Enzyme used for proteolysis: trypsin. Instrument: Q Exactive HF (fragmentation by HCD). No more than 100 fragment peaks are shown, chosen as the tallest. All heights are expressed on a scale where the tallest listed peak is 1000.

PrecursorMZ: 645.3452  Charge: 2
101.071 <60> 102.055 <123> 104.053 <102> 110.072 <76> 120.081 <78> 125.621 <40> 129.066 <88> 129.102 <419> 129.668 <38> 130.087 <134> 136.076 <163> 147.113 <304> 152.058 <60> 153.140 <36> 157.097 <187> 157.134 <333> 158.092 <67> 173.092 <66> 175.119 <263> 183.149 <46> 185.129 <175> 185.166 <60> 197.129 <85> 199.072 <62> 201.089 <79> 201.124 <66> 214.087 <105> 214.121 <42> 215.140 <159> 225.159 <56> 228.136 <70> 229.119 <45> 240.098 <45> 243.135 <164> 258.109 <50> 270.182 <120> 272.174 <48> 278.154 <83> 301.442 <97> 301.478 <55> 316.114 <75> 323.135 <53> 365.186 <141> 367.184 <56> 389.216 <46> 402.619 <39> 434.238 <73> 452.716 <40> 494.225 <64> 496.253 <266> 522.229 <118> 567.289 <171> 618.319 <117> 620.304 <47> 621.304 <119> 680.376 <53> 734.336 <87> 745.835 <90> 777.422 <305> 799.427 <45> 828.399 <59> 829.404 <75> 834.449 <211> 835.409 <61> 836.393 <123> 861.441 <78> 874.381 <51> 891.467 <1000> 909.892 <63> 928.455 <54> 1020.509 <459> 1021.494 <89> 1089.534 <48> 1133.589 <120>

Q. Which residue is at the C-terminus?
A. R = arginine.

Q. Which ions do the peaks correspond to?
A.
175.12 y(1) +R
496.25 y(4) +GTY
567.29 y(5) +A
680.38 y(6) +L
777.42 y(7) +P
389.22 y(7)++
834.45 y(8) +G
891.47 y(9) +G
1020.51 y(10) +E
1133.59 y(11) +L
157.10 b(2) +GV
270.18 b(3) +L
158.09 y(1)-NH3
129.10 a(2)
101.07 int. AG-CO
129.07 int. AG
157.13 int. LA-CO
185.13 int. LA
215.14 int. LE-CO
243.14 int. LE
102.06 imm E
136.08 imm Y

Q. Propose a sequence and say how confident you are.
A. GVLEGGPLAGTYR, 0.99